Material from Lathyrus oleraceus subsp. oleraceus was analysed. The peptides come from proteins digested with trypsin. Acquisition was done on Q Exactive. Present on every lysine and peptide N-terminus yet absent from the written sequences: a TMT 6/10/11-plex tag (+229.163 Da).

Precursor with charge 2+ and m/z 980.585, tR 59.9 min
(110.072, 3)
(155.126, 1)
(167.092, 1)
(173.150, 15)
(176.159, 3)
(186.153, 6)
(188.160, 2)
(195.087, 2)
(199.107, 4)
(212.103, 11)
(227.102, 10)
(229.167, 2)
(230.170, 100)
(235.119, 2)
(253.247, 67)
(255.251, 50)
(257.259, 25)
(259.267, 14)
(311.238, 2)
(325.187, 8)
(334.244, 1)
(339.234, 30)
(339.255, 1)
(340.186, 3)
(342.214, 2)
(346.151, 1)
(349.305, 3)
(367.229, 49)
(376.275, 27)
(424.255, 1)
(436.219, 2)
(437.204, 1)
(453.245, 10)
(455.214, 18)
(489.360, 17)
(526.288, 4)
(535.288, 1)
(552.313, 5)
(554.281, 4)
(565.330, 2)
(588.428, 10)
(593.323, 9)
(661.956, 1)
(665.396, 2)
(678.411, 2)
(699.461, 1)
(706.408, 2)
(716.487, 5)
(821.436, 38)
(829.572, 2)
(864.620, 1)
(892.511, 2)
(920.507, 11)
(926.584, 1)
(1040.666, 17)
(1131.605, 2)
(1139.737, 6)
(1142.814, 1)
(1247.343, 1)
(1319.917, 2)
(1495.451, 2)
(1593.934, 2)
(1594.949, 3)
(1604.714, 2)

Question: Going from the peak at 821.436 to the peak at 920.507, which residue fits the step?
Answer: Gap of 99.071 observed, consistent with residue mass 99.068 for valine (V).

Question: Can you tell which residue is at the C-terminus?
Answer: Lysine (K)

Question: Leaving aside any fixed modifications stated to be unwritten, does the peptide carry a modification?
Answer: No, there is none to report.

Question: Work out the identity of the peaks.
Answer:
* 376.28 = y1 +K
* 489.36 = y2 +I
* 588.43 = y3 +V
* 716.49 = y4 +Q
* 829.57 = y5 +L
* 1040.67 = y7 +PN
* 1139.74 = y8 +V
* 1593.93 = y12
* 367.23 = b1 +H
* 593.32 = b3 +PE
* 706.41 = b4 +I
* 821.44 = b5 +D
* 920.51 = b6 +V
* 1131.61 = b8 +PN
* 699.46 = y4-NH3
* 926.58 = y6-NH3
* 339.23 = a1
* 565.33 = a3
* 678.41 = a4
* 892.51 = a6
* 325.19 = internal PNL
* 340.19 = internal PEI
* 424.26 = internal VPNL
* 453.25 = internal PNLQ
* 455.21 = internal PEID
* 552.31 = internal PNLQV
* 554.28 = internal PEIDV
* 665.40 = internal PNLQVI
* 110.07 = immonium H
* 230.17 = whole tag
* 1594.95 = y12 13C

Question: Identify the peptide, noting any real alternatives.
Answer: HPEIDVPNLQVIK [confident, 99%]

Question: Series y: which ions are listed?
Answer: y1, y2, y3, y4, y5, y7, y8 and y12.

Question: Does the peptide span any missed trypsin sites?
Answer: None were missed.

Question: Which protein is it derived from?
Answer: 40S ribosomal protein S10-A (KIW84_025367, A0A9D4YMM7, Pisum sativum), residues 58 to 70 (other genes whose proteins hold it: 1).

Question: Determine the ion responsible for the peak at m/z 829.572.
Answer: The ion observed at m/z 829.572 is y5. It represents the last 5 residues (LQVIK), charge 1+.